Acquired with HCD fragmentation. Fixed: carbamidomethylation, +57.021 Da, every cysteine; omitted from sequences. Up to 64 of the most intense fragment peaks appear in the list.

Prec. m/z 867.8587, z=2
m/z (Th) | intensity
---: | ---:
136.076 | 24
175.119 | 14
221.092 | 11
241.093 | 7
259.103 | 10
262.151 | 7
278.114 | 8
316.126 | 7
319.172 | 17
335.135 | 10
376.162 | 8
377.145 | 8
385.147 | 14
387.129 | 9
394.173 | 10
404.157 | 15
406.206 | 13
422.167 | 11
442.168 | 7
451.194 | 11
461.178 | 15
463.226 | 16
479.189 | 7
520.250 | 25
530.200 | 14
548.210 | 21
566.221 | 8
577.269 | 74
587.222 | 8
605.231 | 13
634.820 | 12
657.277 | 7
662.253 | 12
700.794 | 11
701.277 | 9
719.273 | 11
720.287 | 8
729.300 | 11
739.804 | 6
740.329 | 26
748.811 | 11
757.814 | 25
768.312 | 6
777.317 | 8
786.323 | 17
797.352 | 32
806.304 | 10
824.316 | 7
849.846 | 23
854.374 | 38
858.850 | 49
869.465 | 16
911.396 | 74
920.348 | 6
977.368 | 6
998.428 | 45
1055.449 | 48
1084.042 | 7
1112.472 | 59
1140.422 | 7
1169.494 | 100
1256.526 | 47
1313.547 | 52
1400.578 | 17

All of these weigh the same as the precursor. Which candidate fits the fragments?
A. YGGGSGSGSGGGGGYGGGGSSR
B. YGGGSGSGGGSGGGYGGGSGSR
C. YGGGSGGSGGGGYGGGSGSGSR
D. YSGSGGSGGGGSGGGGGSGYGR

YGGGSGSGGGSGGGYGGGSGSR, choice B.

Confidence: very strong
Fragment matches: 1169.494 y15, 911.396 y11, 577.269 y7, 1112.472 y14, 1313.547 y17, 858.850 prec-H2O(2+), 1055.449 y13, 1256.526 y16, 998.428 y12, 854.374 y10, 797.352 y9, 740.329 y8, 757.814 y20(2+), 520.250 y6, 136.076 imm(Y), 548.210 b7-H2O, 786.323 y21(2+), 319.172 y3, 1400.578 y18, 463.226 y5, 404.157 b5-H2O, 461.178 b6-H2O, 175.119 y1, 406.206 y4, 605.231 b8-H2O, 662.253 b9-H2O, 748.811 y20-H2O(2+), 221.092 b2, 700.794 y18(2+), 719.273 b10-H2O, 422.167 b5, 451.194 a6, 729.300 y19(2+), 806.304 b11-H2O, 259.103 internal GGGS, 394.173 a5, 335.135 b4, 278.114 b3, 777.317 y21-H2O(2+), 566.221 b7, 657.277 y17(2+), 262.151 y2, 479.189 b6, 824.316 b11, 977.368 b14-H2O, 920.348 b13-H2O